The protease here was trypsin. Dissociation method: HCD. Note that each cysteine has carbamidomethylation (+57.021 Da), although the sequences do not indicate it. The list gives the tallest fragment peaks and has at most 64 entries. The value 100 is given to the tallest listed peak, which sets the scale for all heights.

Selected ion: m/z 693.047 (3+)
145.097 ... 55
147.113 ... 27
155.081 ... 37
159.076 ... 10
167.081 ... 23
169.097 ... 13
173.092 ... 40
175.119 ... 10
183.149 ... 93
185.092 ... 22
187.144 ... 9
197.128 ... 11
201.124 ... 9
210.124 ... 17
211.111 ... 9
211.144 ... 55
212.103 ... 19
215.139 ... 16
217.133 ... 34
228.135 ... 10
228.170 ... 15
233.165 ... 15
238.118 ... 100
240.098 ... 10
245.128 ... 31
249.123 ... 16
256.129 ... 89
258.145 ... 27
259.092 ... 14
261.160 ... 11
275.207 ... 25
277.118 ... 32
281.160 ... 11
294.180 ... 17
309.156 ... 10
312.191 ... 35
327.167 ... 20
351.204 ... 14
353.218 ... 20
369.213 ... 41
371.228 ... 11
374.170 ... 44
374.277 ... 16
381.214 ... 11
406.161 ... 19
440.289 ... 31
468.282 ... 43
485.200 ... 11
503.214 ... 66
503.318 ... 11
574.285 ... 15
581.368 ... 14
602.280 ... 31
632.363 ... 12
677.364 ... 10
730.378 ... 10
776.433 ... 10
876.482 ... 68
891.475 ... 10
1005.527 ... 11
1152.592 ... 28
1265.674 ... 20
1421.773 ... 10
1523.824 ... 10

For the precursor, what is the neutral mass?
That works out to 2076.119 Da: (m/z − 1.00728) × 3.

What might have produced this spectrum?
{"ATTAPLTGVIFEPFEEVKK": "99%"}

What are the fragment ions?
y1 (147.113); y2 (275.207); y3 (374.277); y4 (503.318); y5 (632.363); y7 (876.482); y8 (1005.527); y9 (1152.592); y10 (1265.674); y12 (1421.773); b2 (173.092); y6-H2O++ (381.214); b2-H2O (155.081); b3-H2O (256.129); b4-H2O (327.167); a2 (145.097); internal TGV (258.145); internal PLT-H2O (294.180); internal PLT (312.191); internal PLTG (369.213); internal LTGV (371.228); internal FEP (374.170); internal FEE (406.161); internal PLTGV (468.282); internal EPFE (503.214); internal PLTGVI (581.368); internal PFEEV (602.280); internal PFEEVK (730.378)

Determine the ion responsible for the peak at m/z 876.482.
Ion: y7. m/z: 876.482. Corresponds to the last 7 residues (PFEEVKK), charge 1+.